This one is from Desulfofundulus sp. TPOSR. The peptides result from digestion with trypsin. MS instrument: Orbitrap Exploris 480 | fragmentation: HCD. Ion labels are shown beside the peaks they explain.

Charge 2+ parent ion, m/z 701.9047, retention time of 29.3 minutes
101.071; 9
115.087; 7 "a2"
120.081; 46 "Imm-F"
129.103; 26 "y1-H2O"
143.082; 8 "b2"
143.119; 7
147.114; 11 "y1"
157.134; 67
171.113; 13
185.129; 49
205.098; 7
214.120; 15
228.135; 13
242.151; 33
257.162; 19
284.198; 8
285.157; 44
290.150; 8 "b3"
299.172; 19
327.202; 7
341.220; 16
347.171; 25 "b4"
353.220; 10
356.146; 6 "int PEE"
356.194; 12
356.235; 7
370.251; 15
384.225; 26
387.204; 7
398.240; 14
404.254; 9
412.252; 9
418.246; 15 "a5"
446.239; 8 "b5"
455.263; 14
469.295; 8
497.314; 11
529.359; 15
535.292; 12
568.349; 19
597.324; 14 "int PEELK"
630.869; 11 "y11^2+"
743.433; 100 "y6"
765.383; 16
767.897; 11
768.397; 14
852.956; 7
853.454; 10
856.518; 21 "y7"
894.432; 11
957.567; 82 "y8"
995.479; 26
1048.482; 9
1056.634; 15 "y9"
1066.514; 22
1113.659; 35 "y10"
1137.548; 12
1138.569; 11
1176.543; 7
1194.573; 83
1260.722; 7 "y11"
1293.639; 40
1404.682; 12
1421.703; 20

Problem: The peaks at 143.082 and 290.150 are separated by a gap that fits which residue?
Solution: Gap of 147.068 observed, consistent with residue mass 147.068 for phenylalanine (F).

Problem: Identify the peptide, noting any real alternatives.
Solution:
- AAFGVTIPEELKK | confident